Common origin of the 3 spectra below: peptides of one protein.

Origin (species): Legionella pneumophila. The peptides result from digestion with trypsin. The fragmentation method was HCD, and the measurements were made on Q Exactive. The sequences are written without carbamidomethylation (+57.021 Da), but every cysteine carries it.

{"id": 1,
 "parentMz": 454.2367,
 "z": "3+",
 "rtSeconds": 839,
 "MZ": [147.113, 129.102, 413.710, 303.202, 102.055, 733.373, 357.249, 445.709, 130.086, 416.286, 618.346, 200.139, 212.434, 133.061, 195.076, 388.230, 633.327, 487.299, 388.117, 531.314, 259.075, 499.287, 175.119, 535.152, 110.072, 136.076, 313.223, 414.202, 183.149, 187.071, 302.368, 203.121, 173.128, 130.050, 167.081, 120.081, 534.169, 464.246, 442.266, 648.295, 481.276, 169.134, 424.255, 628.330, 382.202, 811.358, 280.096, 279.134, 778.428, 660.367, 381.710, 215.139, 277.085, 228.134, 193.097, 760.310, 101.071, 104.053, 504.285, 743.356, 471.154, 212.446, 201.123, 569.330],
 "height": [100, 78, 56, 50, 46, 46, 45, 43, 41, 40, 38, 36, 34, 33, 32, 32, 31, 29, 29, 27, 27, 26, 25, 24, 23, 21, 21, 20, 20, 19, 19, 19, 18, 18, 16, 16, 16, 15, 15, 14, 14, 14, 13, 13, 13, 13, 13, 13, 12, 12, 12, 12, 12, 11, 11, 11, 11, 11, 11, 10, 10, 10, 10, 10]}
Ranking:
#1 KALEGEDSDIGVK (prob. 0.99)
Peak annotations: 147.113 is y1+ | 129.102 is y1-H2O+ | 303.202 is y3+ | 102.055 is imm(E) | 733.373 is y7+ | 130.086 is y1-NH3+ | 416.286 is y4+ | 618.346 is y6+ | 200.139 is b2+ | 531.314 is y5+ | 499.287 is b5+ | 313.223 is b3+ | 442.266 is b4+ | 481.276 is b5-H2O+ | 424.255 is b4-H2O+ | 628.330 is b6+ | 743.356 is b7+

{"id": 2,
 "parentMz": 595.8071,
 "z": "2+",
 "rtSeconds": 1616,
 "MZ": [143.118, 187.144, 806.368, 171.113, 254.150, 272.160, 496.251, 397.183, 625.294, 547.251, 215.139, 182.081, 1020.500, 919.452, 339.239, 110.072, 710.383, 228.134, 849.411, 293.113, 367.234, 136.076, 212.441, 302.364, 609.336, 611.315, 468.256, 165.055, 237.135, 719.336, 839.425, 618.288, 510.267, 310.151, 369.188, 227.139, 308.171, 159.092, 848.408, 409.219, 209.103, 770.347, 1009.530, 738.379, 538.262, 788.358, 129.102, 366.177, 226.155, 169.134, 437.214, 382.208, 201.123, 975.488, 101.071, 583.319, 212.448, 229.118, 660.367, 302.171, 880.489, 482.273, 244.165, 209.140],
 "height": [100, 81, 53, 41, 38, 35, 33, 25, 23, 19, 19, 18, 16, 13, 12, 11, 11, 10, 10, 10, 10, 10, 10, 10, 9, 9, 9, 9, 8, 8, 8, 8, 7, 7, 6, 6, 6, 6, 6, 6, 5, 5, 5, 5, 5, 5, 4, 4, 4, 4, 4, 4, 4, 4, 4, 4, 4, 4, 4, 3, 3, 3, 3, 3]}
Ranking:
#1 GITISTAHVEY (prob. 0.99)
Peak annotations: 143.118 is a2+ | 187.144 is internal IT-CO | 806.368 is y7+ | 171.113 is b2+ | 254.150 is b3-H2O+ | 272.160 is b3+ | 397.183 is internal STAH | 547.251 is y4+ | 215.139 is internal IT | 182.081 is y1+ | 1020.500 is y9+ | 919.452 is y8+ | 110.072 is imm(H) | 293.113 is y2-H2O+ | 367.234 is b4-H2O+ | 136.076 is imm(Y) | 237.135 is internal HV | 719.336 is y6+ | 618.288 is y5+ | 310.151 is internal TAH | 308.171 is internal AHV | 409.219 is internal TAHV | 209.103 is internal AH | 1009.530 is b10+ | 788.358 is y7-H2O+ | 366.177 is internal HVE | 437.214 is internal AHVE | 382.208 is b8-H2O++ | 201.123 is internal IS | 229.118 is internal VE | 302.171 is internal TIS | 880.489 is b9+ | 244.165 is a3+ | 209.140 is internal HV-CO

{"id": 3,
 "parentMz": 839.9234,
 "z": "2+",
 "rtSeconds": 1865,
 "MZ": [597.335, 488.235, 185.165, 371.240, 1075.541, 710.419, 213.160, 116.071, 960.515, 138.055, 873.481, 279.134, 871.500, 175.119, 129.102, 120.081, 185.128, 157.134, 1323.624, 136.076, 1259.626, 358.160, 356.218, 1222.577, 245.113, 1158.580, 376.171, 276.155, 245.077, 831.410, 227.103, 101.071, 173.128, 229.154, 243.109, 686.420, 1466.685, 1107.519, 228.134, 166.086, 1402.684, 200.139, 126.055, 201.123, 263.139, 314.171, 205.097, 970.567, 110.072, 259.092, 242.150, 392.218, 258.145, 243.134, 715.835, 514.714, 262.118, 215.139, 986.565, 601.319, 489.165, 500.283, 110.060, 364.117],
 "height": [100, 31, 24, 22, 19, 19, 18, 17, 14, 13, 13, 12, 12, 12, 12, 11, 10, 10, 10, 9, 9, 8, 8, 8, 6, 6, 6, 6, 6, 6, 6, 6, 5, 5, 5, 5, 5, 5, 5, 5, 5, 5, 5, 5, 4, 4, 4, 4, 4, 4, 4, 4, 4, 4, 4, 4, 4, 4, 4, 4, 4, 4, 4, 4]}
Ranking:
#1 LVE[Methyl]TM[Oxidation]DSYIPEPVR (prob. 0.90)
Peak annotations: 597.335 is y5+ | 185.165 is a2+ | 371.240 is y3+ | 1075.541 is y9+ | 710.419 is y6+ | 213.160 is b2+ | 960.515 is y8+ | 873.481 is y7+ | 175.119 is y1+ | 1323.624 is y11+ | 136.076 is imm(Y) | 1259.626 is y11-CH4SO+ | 356.218 is b3+ | 1222.577 is y10+ | 245.113 is internal E[Methyl]T | 1158.580 is y10-CH4SO+ | 831.410 is precursor-NH3++ | 227.103 is internal PE | 1466.685 is y12+ | 1402.684 is y12-CH4SO+ | 243.134 is internal VE[Methyl] | 215.139 is internal VE[Methyl]-CO | 500.283 is y4+ | 364.117 is internal TM[Oxidation]D

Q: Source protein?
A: Elongation factor Tu (tuf1, Q5ZYP5).

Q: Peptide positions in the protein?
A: GITISTAHVEY (60-70), KALEGEDSDIGVK (177-189), LVETMDSYIPEPVR (194-207).

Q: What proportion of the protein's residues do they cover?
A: Residues covered: 38; residues in the protein: 396; coverage: 10%.